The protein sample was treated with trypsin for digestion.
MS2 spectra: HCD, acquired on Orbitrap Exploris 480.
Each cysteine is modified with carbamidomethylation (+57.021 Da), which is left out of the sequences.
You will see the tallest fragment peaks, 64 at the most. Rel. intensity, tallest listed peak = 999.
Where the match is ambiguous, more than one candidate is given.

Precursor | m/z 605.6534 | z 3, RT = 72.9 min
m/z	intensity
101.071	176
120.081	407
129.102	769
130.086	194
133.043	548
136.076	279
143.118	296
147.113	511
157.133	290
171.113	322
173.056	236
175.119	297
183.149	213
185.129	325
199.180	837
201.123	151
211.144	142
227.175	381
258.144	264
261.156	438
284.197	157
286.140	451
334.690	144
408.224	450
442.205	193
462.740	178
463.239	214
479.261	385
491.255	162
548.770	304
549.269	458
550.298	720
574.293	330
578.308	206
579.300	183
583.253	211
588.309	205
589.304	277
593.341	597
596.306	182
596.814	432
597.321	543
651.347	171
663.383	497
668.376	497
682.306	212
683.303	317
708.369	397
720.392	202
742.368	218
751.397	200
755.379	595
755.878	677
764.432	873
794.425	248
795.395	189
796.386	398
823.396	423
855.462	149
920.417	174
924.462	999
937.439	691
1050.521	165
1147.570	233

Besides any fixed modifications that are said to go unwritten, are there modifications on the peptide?
No.

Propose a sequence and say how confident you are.
IIAQGNAPLNDDGTFIR, almost certain

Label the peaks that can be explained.
y1 (175.119), y5 (593.341), y6 (708.369), y7 (823.396), y8 (937.439), y9 (1050.521), y10 (1147.570), y10^2 (574.293), b2 (227.175), b7 (668.376), y8-NH3 (920.417), b7-NH3 (651.347), a2 (199.180), imm(Q) (101.071), imm(F) (120.081)

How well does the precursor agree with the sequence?
m/z (calc) = 605.6514; error = +3.4 ppm.

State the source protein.
DNA-directed RNA polymerase subunit beta (rpoB, A0A4Q5HJ40, Bacteroides intestinalis), residues 579 to 595.